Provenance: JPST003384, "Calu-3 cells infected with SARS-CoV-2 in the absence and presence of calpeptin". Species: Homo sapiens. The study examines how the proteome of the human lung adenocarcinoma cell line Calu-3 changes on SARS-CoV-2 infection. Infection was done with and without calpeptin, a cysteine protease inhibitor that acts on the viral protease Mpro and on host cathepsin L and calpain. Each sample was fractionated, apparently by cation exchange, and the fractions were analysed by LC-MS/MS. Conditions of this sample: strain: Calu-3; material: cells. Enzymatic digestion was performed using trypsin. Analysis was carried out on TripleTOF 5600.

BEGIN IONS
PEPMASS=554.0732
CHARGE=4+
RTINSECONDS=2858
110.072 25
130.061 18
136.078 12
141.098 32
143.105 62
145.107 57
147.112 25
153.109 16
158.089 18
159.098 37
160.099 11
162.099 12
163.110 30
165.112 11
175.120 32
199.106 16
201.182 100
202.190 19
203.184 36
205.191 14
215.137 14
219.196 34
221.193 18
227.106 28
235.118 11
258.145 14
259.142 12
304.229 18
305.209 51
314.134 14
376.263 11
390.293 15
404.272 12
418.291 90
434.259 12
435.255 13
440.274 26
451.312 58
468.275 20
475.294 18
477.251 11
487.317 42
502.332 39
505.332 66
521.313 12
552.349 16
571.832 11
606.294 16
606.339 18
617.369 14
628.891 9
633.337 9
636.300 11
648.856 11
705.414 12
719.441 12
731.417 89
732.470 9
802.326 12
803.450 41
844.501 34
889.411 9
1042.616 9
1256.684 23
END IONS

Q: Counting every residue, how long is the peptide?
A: 14 residues long.

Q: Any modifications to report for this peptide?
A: Yes (an iTRAQ 8-plex tag on the N-terminus and an iTRAQ 8-plex tag on K14).

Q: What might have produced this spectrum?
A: {"[iTRAQ8plex]-LSPELLNTGRFETK[iTRAQ8plex]": "firm, 99%"}

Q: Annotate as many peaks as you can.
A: {"tag ion": 305.209, "int(SPE)": 314.134, "a(1)": 390.293, "b(1)": 418.291, "y(1)": 451.312, "b(2)-H2O": 487.317, "b(2)": 505.332, "y(6) 2+": 521.313, "y(7) 2+": 571.832, "b(4)": 731.417, "b(5)": 844.501, "y(8)": 1256.684}

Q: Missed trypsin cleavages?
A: 1 skipped, after R10.

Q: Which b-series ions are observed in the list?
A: b1, b2, b4 and b5.

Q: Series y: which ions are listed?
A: y1, y6, y7 and y8.

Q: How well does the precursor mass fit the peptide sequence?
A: Referenced to the computed m/z of 554.0742, the error is -1.8 ppm.